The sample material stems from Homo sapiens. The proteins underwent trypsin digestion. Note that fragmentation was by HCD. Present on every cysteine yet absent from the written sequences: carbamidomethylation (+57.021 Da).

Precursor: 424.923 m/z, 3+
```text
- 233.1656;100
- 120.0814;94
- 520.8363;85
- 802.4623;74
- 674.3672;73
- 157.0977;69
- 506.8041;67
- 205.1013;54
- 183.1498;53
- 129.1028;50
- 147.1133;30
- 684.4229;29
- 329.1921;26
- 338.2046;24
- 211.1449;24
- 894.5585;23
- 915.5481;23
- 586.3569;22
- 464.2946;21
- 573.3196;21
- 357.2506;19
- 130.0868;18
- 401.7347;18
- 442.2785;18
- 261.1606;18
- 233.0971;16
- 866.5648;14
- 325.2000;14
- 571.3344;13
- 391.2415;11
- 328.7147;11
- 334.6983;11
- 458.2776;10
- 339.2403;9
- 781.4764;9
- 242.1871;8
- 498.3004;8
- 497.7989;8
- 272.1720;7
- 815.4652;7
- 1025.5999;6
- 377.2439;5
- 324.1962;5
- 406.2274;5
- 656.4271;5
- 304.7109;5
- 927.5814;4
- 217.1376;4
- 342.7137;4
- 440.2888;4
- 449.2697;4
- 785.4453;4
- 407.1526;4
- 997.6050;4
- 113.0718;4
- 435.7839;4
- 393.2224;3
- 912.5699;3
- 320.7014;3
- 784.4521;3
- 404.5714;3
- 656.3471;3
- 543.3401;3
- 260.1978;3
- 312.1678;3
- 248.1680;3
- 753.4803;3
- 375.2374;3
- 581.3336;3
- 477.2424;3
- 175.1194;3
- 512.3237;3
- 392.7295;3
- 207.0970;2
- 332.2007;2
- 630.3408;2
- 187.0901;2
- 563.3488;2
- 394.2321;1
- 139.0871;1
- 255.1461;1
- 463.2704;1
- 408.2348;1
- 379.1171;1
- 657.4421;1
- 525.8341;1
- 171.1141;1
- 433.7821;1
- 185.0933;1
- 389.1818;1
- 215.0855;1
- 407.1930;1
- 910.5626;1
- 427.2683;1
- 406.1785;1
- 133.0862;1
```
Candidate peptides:
- FLPLKTMLGPR [99%]
Modifications: none; Theoretical neutral mass: 1271.7424 Da; Explained intensity: 57%; Source protein: mRNA-capping enzyme (RNGTT, O60942); Species: Homo sapiens; Precursor neutral mass: 1271.747 Da; Residues the ladder does not order: none
Matched peaks:
immonium F	120.0814
LG internal	171.1141
y1	175.1194
LP-CO internal	183.1498
TM-CO internal	205.1013
LP internal	211.1449
TM-H2O internal	215.0855
TM internal	233.0971
a2	233.1656
LK internal	242.1871
y2-NH3	255.1461
b2	261.1606
y2	272.1720
y3-NH3	312.1678
y3	329.1921
y9^3	338.2046
PLK internal	339.2403
y7-H2O^2	392.7295
y7-NH3^2	393.2224
y7^2	401.7347
PLKT internal	440.2888
y4	442.2785
y8-H2O^2	449.2697
y8^2	458.2776
y9-H2O^2	497.7989
y9-H2O^2 isotope	498.3004
y9^2	506.8041
y10^2	563.3488
y5	573.3196
y6	674.3672
y7-H2O	784.4521
y7	802.4623
y8	915.5481